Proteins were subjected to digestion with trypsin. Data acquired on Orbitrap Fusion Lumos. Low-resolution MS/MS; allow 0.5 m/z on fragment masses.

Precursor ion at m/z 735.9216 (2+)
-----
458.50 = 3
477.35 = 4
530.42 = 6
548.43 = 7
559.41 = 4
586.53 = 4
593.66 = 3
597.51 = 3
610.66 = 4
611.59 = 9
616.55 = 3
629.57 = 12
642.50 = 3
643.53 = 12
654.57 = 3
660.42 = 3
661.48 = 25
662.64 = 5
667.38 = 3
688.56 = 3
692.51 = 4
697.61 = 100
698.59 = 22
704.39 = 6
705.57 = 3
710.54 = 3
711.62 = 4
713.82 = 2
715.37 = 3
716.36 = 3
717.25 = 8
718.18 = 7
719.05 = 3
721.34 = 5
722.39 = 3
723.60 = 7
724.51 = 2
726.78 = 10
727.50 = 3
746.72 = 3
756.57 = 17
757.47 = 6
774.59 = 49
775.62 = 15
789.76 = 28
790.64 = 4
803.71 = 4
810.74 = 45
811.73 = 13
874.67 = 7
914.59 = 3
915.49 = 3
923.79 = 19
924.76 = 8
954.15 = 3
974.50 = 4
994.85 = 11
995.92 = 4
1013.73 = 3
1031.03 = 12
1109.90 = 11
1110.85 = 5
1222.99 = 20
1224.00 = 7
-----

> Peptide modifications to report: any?
Yes. On the peptide: oxidation on M2.

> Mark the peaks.
y4: 458.50
b4: 477.35
b5-H2O: 530.42
b5: 548.43
b6-H2O: 643.53
b6: 661.48
b6 13C: 662.64
y7: 697.61
y7 13C: 698.59
b7-H2O: 756.57
b7-H2O 13C: 757.47
b7: 774.59
b7 13C: 775.62
y8: 810.74
y8 13C: 811.73
y9: 923.79
y9 13C: 924.76
y10: 994.85
y10 13C: 995.92
b10: 1013.73
y11: 1109.90
y11 13C: 1110.85
y12: 1222.99
y12 13C: 1224.00

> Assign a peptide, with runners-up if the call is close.
TM(ox)LDALLPAAAVLR (99%)